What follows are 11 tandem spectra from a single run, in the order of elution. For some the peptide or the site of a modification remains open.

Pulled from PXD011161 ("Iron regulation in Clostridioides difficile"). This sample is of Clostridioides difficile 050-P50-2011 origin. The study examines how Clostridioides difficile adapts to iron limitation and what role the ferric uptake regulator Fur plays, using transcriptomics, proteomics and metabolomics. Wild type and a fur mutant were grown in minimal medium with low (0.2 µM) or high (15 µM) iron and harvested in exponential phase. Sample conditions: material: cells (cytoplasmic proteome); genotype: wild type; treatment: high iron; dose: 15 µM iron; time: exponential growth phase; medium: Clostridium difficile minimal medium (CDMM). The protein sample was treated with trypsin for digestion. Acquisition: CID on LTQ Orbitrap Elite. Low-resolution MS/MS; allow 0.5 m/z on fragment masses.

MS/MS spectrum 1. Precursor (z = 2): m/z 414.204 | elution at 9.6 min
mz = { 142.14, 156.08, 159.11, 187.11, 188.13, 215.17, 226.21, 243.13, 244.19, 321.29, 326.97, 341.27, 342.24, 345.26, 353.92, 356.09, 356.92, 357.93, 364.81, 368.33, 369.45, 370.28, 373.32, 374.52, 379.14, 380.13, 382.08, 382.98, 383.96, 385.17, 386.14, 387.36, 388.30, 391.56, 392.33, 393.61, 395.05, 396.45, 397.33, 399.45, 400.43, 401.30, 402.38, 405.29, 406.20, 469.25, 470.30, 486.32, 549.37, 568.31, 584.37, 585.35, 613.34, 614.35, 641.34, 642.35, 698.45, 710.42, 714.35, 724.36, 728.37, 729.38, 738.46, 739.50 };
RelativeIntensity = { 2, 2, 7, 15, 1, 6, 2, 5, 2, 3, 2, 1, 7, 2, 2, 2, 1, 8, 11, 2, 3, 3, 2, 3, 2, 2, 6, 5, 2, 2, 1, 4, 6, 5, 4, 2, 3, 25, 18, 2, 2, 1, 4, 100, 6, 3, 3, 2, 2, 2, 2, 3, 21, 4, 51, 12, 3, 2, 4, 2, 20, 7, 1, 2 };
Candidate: VSGNQVSH
How sure: very strong, 99%
Alternatives: none
Mods: none | Monoisotopic mass: 826.3933 Da | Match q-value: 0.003 | Protein's organism: Clostridioides difficile
Ion assignments: 156.08 -> y1; 243.13 -> y2; 342.24 -> y3; 470.30 -> y4; 584.37 -> y5; 641.34 -> y6; 728.37 -> y7; 364.81 -> y7++; 187.11 -> b2; 486.32 -> b5; 585.35 -> b6; 469.25 -> b5-NH3; 159.11 -> a2; 405.29 -> precursor-H2O++; 642.35 -> y6 M+1; 729.38 -> y7 M+1

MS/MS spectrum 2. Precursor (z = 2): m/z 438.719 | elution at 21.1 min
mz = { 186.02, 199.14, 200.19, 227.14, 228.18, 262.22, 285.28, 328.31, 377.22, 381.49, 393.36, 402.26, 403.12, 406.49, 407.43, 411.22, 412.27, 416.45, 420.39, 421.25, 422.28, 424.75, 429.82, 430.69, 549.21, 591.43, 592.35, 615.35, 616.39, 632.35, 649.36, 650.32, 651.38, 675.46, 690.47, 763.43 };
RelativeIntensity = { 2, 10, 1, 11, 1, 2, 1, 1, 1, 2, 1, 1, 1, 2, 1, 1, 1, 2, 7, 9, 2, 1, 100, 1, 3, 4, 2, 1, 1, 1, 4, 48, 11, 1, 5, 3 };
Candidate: ILTGDN(deam)DK
How sure: very strong, 98%
Alternatives: none
Mods: deamidation on N6 | Monoisotopic mass: 875.4236 Da | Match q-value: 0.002
Ion assignments: 549.21 -> y5; 650.32 -> y6; 763.43 -> y7; 227.14 -> b2; 199.14 -> a2; 429.82 -> precursor-H2O++; 651.38 -> y6 M+1

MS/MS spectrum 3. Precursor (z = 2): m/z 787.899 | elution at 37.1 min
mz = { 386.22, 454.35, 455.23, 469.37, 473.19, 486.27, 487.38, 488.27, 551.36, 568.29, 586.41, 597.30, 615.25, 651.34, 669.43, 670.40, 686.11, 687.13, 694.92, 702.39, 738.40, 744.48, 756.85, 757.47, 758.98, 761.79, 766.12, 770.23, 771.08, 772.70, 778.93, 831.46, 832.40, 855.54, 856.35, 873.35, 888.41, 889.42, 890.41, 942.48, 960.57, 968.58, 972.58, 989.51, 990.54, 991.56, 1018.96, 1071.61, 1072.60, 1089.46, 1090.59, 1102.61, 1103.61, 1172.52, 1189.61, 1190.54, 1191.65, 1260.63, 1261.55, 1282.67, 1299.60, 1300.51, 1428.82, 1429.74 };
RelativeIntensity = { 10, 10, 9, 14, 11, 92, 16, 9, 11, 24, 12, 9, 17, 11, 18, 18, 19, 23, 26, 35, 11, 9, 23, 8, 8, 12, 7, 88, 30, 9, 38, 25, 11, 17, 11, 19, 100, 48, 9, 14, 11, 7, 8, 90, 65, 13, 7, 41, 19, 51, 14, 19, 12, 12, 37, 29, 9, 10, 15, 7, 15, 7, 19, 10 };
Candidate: VSQASLTGESEPIEK
How sure: very strong, 99%
Alternatives: none
Mods: none | Monoisotopic mass: 1573.7835 Da | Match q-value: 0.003
Ion assignments: 486.27 -> y4; 615.25 -> y5; 702.39 -> y6; 831.46 -> y7; 888.41 -> y8; 989.51 -> y9; 1102.61 -> y10; 1189.61 -> y11; 1260.63 -> y12; 694.92 -> y13++; 738.40 -> y14++; 386.22 -> b4; 473.19 -> b5; 586.41 -> b6; 744.48 -> b8; 873.35 -> b9; 960.57 -> b10; 1089.46 -> b11; 1299.60 -> b13; 1428.82 -> b14; 597.30 -> y5-H2O; 972.58 -> y9-NH3; 568.29 -> b6-H2O; 669.43 -> b7-H2O; 670.40 -> b7-NH3; 942.48 -> b10-H2O; 1282.67 -> b13-NH3; 778.93 -> precursor-H2O++; 487.38 -> y4 M+1; 832.40 -> y7 M+1; 889.42 -> y8 M+1; 990.54 -> y9 M+1; 1090.59 -> b11 M+1; 1103.61 -> y10 M+1; 1190.54 -> y11 M+1; 1300.51 -> b13 M+1; 1429.74 -> b14 M+1

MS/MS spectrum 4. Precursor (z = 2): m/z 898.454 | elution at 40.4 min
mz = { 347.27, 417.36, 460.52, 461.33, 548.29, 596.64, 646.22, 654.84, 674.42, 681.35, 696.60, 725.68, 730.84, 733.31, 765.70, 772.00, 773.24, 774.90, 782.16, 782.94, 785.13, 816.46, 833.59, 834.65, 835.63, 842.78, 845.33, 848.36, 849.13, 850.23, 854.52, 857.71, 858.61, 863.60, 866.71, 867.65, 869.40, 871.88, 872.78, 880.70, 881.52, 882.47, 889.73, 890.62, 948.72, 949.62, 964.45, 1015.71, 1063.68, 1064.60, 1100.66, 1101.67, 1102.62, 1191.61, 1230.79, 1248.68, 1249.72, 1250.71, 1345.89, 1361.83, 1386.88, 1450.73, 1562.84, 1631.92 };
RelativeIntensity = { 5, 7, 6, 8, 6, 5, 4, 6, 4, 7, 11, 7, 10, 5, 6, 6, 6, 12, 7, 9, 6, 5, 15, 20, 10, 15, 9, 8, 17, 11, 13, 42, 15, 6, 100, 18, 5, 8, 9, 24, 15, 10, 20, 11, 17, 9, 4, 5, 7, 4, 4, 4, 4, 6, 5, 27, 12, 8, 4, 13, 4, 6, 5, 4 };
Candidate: M(ox)TSVIGQDN(deam)HHVLLSK
How sure: very strong, 98%
Alternatives: none
Mods: oxidation on M1 and deamidation on N9 | Monoisotopic mass: 1794.8934 Da
Ion assignments: 347.27 -> y3; 460.52 -> y4; 696.60 -> y6; 833.59 -> y7; 948.72 -> y8; 1063.68 -> y9; 1191.61 -> y10; 596.64 -> y10++; 1248.68 -> y11; 1361.83 -> y12; 730.84 -> y13++; 548.29 -> b5; 733.31 -> b7; 848.36 -> b8; 1100.66 -> b10; 1562.84 -> b14; 1230.79 -> y11-H2O; 417.36 -> b4-H2O; 889.73 -> precursor-H2O++; 949.62 -> y8 M+1; 1064.60 -> y9 M+1; 1249.72 -> y11 M+1

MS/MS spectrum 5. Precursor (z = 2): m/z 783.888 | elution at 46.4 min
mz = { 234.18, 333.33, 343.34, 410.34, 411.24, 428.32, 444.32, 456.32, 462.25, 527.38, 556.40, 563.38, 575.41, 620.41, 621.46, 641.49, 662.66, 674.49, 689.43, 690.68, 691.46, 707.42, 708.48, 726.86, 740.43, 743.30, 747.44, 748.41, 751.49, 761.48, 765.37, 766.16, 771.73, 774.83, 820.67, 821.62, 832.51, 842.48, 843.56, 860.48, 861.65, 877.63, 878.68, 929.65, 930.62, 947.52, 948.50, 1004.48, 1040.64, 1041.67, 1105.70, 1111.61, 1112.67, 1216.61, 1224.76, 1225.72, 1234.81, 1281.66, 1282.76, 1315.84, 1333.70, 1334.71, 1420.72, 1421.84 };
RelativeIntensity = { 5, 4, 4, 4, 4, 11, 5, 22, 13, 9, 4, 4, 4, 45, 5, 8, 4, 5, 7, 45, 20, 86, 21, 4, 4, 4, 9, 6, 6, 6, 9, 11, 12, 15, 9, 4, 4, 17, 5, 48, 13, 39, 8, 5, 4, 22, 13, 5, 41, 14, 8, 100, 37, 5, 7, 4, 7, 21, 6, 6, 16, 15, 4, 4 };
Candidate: ADVGIAM(diox)GISGTEVSK
How sure: strong, 90%
Alternatives: none
Mods: dioxidation on M7 | Monoisotopic mass: 1565.7607 Da | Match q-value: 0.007
Ion assignments: 234.18 -> y2; 333.33 -> y3; 462.25 -> y4; 563.38 -> y5; 620.41 -> y6; 707.42 -> y7; 820.67 -> y8; 877.63 -> y9; 1040.64 -> y10; 1111.61 -> y11; 556.40 -> y11++; 1224.76 -> y12; 1281.66 -> y13; 641.49 -> y13++; 690.68 -> y14++; 343.34 -> b4; 456.32 -> b5; 527.38 -> b6; 747.44 -> b8; 860.48 -> b9; 947.52 -> b10; 1004.48 -> b11; 1105.70 -> b12; 1333.70 -> b14; 1420.72 -> b15; 444.32 -> y4-H2O; 689.43 -> y7-H2O; 842.48 -> b9-H2O; 929.65 -> b10-H2O; 1216.61 -> b13-H2O; 1315.84 -> b14-H2O; 428.32 -> a5; 832.51 -> a9; 774.83 -> precursor-H2O++; 621.46 -> y6 M+1; 708.48 -> y7 M+1; 821.62 -> y8 M+1; 843.56 -> b9-H2O M+1; 861.65 -> b9 M+1; 878.68 -> y9 M+1; 948.50 -> b10 M+1; 1041.67 -> y10 M+1; 1112.67 -> y11 M+1; 1225.72 -> y12 M+1; 1282.76 -> y13 M+1; 1334.71 -> b14 M+1; 1421.84 -> b15 M+1

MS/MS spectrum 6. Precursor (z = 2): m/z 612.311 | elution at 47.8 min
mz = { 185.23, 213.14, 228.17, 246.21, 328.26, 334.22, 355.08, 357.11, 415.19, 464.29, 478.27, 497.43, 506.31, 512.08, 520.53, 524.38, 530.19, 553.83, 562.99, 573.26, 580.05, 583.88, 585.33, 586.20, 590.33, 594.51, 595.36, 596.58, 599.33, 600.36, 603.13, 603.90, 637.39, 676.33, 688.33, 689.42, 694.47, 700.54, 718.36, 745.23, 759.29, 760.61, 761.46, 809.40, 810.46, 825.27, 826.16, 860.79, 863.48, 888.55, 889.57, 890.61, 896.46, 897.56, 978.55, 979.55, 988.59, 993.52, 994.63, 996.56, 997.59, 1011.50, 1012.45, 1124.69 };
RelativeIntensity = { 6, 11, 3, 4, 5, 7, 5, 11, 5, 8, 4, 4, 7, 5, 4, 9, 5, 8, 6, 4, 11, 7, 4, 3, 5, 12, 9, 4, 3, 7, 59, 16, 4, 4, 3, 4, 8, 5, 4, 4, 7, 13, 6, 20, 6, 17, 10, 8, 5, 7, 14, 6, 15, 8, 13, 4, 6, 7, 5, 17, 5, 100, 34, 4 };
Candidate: VLDSN(deam)GLYDVK
How sure: very strong, 99%
Alternatives: none
Mods: deamidation on N5 | Monoisotopic mass: 1222.6081 Da | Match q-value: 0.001
Ion assignments: 246.21 -> y2; 524.38 -> y4; 637.39 -> y5; 694.47 -> y6; 809.40 -> y7; 896.46 -> y8; 1011.50 -> y9; 1124.69 -> y10; 562.99 -> y10++; 213.14 -> b2; 328.26 -> b3; 415.19 -> b4; 530.19 -> b5; 700.54 -> b7; 863.48 -> b8; 978.55 -> b9; 228.17 -> y2-H2O; 676.33 -> y6-H2O; 993.52 -> y9-H2O; 185.23 -> a2; 603.13 -> precursor-H2O++; 810.46 -> y7 M+1; 897.56 -> y8 M+1; 979.55 -> b9 M+1; 994.63 -> y9-H2O M+1; 1012.45 -> y9 M+1

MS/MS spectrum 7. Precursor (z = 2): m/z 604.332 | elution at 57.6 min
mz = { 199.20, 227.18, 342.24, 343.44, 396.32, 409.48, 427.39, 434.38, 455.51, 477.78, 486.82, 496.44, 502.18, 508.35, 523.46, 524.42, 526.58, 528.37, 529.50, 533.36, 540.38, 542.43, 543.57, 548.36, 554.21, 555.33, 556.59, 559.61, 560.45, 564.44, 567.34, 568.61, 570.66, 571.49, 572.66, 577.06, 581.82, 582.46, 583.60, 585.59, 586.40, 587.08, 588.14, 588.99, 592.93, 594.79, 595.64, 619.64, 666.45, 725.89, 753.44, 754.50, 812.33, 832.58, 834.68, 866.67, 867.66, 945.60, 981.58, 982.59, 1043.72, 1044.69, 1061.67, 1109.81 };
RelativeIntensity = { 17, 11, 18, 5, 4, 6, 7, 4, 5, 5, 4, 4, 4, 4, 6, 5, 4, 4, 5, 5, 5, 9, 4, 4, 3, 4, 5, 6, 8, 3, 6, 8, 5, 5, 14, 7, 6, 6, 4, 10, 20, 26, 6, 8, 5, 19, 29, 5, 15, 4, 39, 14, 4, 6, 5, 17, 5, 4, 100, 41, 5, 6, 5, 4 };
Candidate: LIDLSE(me)NYVK
How sure: strong, 90%
Alternatives: none
Mods: methylation on E6 | Monoisotopic mass: 1206.6496 Da | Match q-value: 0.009 | Protein's organism: Clostridioides difficile
Ion assignments: 409.48 -> y3; 523.46 -> y4; 666.45 -> y5; 753.44 -> y6; 866.67 -> y7; 981.58 -> y8; 227.18 -> b2; 342.24 -> b3; 455.51 -> b4; 542.43 -> b5; 1061.67 -> b9; 945.60 -> b8-NH3; 1043.72 -> b9-H2O; 1044.69 -> b9-NH3; 199.20 -> a2; 427.39 -> a4; 595.64 -> precursor-H2O++; 543.57 -> b5 M+1; 754.50 -> y6 M+1; 867.66 -> y7 M+1; 982.59 -> y8 M+1

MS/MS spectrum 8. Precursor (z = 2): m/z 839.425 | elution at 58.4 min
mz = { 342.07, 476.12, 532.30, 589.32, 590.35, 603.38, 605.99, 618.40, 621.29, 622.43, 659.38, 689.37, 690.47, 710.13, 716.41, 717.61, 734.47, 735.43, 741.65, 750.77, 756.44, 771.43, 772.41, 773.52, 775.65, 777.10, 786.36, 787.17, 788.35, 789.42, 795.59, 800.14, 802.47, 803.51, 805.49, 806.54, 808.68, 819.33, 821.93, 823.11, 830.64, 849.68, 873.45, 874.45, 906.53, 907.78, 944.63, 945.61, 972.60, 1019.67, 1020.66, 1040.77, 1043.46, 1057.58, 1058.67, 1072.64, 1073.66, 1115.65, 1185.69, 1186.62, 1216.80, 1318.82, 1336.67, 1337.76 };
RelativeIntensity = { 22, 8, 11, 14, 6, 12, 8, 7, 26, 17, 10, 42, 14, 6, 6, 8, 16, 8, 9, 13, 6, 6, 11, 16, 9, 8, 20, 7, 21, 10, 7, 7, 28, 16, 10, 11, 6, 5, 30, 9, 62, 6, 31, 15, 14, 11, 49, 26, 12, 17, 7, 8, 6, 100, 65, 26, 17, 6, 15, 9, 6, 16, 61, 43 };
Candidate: NQVPGYLTAIGTQSSAA
How sure: strong, 85%
Alternatives: none of these (very weak, 15%)
Mods: none | Monoisotopic mass: 1676.8370 Da | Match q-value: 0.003
Ion assignments: 621.29 -> y7; 734.47 -> y8; 805.49 -> y9; 906.53 -> y10; 1019.67 -> y11; 1336.67 -> y14; 342.07 -> b3; 659.38 -> b6; 772.41 -> b7; 873.45 -> b8; 944.63 -> b9; 1057.58 -> b10; 603.38 -> y7-H2O; 716.41 -> y8-H2O; 788.35 -> y9-NH3; 830.64 -> precursor-H2O++; 735.43 -> y8 M+1; 789.42 -> y9-NH3 M+1; 874.45 -> b8 M+1; 945.61 -> b9 M+1; 1020.66 -> y11 M+1; 1058.67 -> b10 M+1; 1337.76 -> y14 M+1

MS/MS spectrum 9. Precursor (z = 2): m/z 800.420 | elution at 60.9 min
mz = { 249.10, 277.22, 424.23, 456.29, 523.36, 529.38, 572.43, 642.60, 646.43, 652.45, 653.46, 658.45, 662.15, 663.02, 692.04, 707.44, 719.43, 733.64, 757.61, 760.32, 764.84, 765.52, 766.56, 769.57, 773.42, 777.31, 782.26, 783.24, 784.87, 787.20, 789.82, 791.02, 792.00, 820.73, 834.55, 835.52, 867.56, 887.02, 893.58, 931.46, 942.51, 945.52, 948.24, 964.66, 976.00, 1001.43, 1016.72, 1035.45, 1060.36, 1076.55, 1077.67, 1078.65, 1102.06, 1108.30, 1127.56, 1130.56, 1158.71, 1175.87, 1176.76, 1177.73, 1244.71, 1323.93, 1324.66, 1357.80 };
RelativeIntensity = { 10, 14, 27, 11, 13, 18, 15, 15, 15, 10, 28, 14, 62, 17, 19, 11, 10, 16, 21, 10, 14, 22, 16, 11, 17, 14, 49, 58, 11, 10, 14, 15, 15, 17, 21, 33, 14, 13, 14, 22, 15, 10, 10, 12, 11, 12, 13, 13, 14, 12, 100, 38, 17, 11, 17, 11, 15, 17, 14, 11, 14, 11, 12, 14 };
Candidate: LYFVN(deam)QTSVEGTIK
How sure: very weak, 35%
Alternatives: LYFVNQ(deam)TSVEGTIK (very weak, 15%); none of these (weak, 50%)
Too few site-determining ions to place the modification firmly.
Ion assignments (top candidate): 646.43 -> y6; 733.64 -> y7; 834.55 -> y8; 1077.67 -> y10; 1323.93 -> y12; 662.15 -> y12++; 277.22 -> b2; 424.23 -> b3; 523.36 -> b4; 867.56 -> b7; 529.38 -> y5-H2O; 1158.71 -> y11-H2O; 1078.65 -> y10 M+1

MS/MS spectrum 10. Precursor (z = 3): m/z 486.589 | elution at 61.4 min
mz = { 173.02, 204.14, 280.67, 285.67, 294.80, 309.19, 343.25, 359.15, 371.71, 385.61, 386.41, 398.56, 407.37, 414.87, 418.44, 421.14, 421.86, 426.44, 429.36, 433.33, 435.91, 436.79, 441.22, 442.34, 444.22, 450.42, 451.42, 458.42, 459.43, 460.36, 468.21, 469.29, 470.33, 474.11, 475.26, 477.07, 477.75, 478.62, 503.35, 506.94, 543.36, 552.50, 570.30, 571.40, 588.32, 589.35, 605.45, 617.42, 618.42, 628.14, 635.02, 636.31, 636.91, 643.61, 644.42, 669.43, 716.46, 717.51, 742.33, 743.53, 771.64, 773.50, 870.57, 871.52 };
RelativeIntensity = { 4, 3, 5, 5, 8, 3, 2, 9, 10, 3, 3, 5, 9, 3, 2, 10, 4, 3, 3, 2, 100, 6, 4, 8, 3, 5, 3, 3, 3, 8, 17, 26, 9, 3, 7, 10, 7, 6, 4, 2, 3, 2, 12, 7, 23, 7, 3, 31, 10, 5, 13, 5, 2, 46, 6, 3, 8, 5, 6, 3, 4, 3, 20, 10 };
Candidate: TAWTQPGVNWIGK
How sure: very strong, 99%
Alternatives: none
Mods: none | Monoisotopic mass: 1456.7463 Da | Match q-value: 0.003
Ion assignments: 204.14 -> y2; 503.35 -> y4; 617.42 -> y5; 716.46 -> y6; 773.50 -> y7; 870.57 -> y8; 435.91 -> y8++; 643.61 -> y11++; 359.15 -> b3; 460.36 -> b4; 588.32 -> b5; 294.80 -> b5++; 343.25 -> b6++; 742.33 -> b7; 371.71 -> b7++; 421.14 -> b8++; 442.34 -> b4-H2O; 570.30 -> b5-H2O; 469.29 -> b9-H2O++; 589.35 -> b5 M+1; 618.42 -> y5 M+1; 717.51 -> y6 M+1; 743.53 -> b7 M+1; 871.52 -> y8 M+1

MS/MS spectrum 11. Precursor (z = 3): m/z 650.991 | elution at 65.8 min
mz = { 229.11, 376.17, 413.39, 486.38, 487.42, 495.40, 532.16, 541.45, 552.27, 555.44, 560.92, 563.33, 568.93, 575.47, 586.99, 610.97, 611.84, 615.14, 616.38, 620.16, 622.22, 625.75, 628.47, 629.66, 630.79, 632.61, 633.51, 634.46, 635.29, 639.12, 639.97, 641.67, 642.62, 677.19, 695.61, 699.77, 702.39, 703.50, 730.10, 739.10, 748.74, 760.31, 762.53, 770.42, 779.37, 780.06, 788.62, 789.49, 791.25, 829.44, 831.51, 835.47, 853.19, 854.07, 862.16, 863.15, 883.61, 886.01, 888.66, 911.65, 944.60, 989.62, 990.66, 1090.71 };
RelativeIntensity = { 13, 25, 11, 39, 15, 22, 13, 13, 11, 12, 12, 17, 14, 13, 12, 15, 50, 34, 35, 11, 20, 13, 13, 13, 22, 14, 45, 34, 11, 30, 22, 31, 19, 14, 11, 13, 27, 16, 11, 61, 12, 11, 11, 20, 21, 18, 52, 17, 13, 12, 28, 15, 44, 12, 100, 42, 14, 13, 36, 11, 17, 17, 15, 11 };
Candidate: DLFVSQ(deam)ASLTGESEPIEK
How sure: strong, 95%
Alternatives: none
Mods: deamidation on Q6 | Monoisotopic mass: 1949.9470 Da | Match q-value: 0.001
Ion assignments: 486.38 -> y4; 615.14 -> y5; 702.39 -> y6; 831.51 -> y7; 888.66 -> y8; 989.62 -> y9; 495.40 -> y9++; 630.79 -> y12++; 695.61 -> y13++; 739.10 -> y14++; 788.62 -> y15++; 862.16 -> y16++; 229.11 -> b2; 376.17 -> b3; 762.53 -> b7; 560.92 -> b11++; 625.75 -> b12++; 616.38 -> b12-H2O++; 487.42 -> y4 M+1; 703.50 -> y6 M+1